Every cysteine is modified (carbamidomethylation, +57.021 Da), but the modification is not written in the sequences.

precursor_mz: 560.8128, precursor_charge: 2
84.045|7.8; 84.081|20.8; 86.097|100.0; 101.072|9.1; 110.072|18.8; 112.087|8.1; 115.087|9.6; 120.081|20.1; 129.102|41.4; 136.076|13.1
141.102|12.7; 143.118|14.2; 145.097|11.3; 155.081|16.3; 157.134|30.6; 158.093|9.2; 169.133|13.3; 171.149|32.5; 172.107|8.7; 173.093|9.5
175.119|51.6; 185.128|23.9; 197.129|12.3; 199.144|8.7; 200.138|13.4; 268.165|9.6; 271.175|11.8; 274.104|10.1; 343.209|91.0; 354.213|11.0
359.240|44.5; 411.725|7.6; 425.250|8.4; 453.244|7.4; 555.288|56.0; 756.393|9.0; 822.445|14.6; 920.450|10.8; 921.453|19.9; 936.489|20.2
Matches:
1. IAGGPGLPDPAR: very strong
Chemical formula: C49H81N15O15
Monoisotopic mass: 1119.6037 Da
Matched intensity: 54%
Bonds covered: 6 of 11
Source protein: Pyrimidine reductase family protein (OGH68_29355, A0ABY6IGW8)
Residues: 248-259
Protein's organism: Streptomyces peucetius
Order not fixed by the main ion series: I1-A2, P5-G6, P8-D9, P10-A11
Peaks accounted for: {"86.10": "Imm-L/I", "112.09": "Imm-R-NH3", "155.08": "int GP", "157.13": "a2", "158.09": "y1-NH3", "175.12": "y1", "185.13": "b2", "268.17": "int PGL", "343.21": "y3", "411.73": "y8++", "425.25": "a6", "453.24": "b6", "555.29": "y5", "822.45": "y8", "936.49": "y10"}

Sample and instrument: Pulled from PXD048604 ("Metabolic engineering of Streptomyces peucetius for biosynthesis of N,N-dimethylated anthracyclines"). organism=Streptomyces peucetius subsp. caesius. The industrial Streptomyces peucetius strain G001 was engineered with aclarubicin and rhodomycin pathway genes and a dnrS deletion to produce N,N-dimethylated anthracyclines. Label-free quantitative proteomics of the engineered strain MAG304, grown in E1 medium and harvested after 2, 3 or 4 days, was used to check whether the P450 DoxA is abundant enough. Enzyme used for proteolysis: trypsin. Precursors were fragmented using HCD; instrument: Q Exactive HF.